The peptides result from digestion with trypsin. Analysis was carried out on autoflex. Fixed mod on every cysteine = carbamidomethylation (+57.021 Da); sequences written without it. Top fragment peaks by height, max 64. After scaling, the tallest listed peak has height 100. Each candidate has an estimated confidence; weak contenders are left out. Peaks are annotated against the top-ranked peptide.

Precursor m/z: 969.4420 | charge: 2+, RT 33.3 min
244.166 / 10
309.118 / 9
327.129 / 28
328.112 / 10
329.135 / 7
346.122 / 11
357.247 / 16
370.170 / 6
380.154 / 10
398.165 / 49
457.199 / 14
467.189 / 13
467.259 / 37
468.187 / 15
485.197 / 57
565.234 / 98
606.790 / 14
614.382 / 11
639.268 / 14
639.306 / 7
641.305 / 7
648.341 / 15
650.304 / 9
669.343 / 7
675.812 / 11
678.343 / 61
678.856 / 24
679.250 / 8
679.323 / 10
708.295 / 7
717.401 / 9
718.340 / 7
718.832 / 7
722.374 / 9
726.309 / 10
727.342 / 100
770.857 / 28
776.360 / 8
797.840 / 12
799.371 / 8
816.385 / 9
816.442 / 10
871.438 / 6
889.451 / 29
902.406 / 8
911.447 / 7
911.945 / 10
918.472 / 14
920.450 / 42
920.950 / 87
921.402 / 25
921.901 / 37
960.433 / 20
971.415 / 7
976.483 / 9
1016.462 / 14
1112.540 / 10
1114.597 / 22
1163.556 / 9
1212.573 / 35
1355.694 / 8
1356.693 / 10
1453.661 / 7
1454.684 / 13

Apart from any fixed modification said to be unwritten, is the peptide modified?
Yes. Reportable: cyclisation to pyroglutamate on the N-terminus and phosphorylation on S17.

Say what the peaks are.
244.166: y2+; 309.118: b3-H2O+; 327.129: b3+; 370.170: a4+; 380.154: b4-H2O+; 398.165: b4+; 457.199: a5+; 467.189: b5-H2O+; 467.259: y5-H3PO4+; 468.187: y4+; 485.197: b5+; 565.234: y5+; 606.790: y11++; 639.268: b7+; 641.305: y12-H2O++; 648.341: PVNSHL internal; 650.304: y12++; 708.295: b8-H2O+; 717.401: y7-H3PO4+; 718.340: y14-H2O++; 718.832: y14-NH3++; 726.309: b8+; 727.342: y14++; 770.857: y15++; 902.406: y8+; 918.472: y9-H3PO4+; 920.450: parent-H3PO4++; 920.950: parent-H3PO4++ isotope; 960.433: parent-H2O++; 1016.462: y9+; 1114.597: y11-H3PO4+; 1212.573: y11+; 1355.694: y14-H3PO4+; 1356.693: y14-H3PO4+ isotope; 1453.661: y14+

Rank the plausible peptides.
(pyro)-QNTASPGSPVNSHLPGS(ph)PK
Certainty: 99%

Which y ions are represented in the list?
y2, y4, y5, y8, y9, y11, y12, y14 and y15.